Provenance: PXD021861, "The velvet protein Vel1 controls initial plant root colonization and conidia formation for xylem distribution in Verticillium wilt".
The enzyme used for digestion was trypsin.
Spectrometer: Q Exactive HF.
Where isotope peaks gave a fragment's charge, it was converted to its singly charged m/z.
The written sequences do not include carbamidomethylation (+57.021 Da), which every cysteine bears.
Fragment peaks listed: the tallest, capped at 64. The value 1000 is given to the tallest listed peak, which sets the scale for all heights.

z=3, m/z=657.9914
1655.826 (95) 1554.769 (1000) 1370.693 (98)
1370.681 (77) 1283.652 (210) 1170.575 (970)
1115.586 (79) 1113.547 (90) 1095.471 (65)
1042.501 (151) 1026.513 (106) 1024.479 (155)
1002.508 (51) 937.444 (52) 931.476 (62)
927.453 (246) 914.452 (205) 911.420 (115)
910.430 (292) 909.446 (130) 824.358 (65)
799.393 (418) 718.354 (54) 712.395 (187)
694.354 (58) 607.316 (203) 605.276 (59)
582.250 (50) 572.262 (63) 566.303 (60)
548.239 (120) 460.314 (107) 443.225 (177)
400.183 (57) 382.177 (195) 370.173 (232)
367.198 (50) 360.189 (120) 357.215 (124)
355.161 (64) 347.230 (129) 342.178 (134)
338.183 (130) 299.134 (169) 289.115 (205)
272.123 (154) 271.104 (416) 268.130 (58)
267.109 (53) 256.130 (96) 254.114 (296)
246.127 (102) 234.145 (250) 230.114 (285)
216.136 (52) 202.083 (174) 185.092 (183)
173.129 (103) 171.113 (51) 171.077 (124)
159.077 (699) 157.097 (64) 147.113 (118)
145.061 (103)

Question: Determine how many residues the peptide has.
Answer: Length: 20 residues.

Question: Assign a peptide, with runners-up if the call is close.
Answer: TGASTPSSIGAQSDHDILSK (confidence 99%)

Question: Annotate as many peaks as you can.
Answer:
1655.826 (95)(y(16)) 1554.769 (1000)(y(15)) 1370.693 (98)(y(13))
1370.681 (77)(unknown) 1283.652 (210)(y(12)) 1170.575 (970)(y(11))
1115.586 (79)(unknown) 1113.547 (90)(y(10)) 1095.471 (65)(unknown)
1042.501 (151)(unknown) 1026.513 (106)(unknown) 1024.479 (155)(unknown)
1002.508 (51)(unknown) 937.444 (52)(unknown) 931.476 (62)(unknown)
927.453 (246)(y(19)-NH3++) 914.452 (205)(y(8)) 911.420 (115)(unknown)
910.430 (292)(unknown) 909.446 (130)(unknown) 824.358 (65)(unknown)
799.393 (418)(unknown) 718.354 (54)(unknown) 712.395 (187)(y(6))
694.354 (58)(unknown) 607.316 (203)(unknown) 605.276 (59)(unknown)
582.250 (50)(unknown) 572.262 (63)(unknown) 566.303 (60)(unknown)
548.239 (120)(unknown) 460.314 (107)(y(4)) 443.225 (177)(unknown)
400.183 (57)(b(5)-H2O) 382.177 (195)(unknown) 370.173 (232)(unknown)
367.198 (50)(unknown) 360.189 (120)(unknown) 357.215 (124)(unknown)
355.161 (64)(unknown) 347.230 (129)(y(3)) 342.178 (134)(unknown)
338.183 (130)(unknown) 299.134 (169)(b(4)-H2O) 289.115 (205)(unknown)
272.123 (154)(internal PSS) 271.104 (416)(unknown) 268.130 (58)(unknown)
267.109 (53)(unknown) 256.130 (96)(unknown) 254.114 (296)(internal PSS-H2O)
246.127 (102)(unknown) 234.145 (250)(y(2)) 230.114 (285)(b(3))
216.136 (52)(y(2)-H2O) 202.083 (174)(unknown) 185.092 (183)(internal PS)
173.129 (103)(unknown) 171.113 (51)(internal IG) 171.077 (124)(unknown)
159.077 (699)(b(2)) 157.097 (64)(internal PS-CO) 147.113 (118)(y(1))
145.061 (103)(unknown)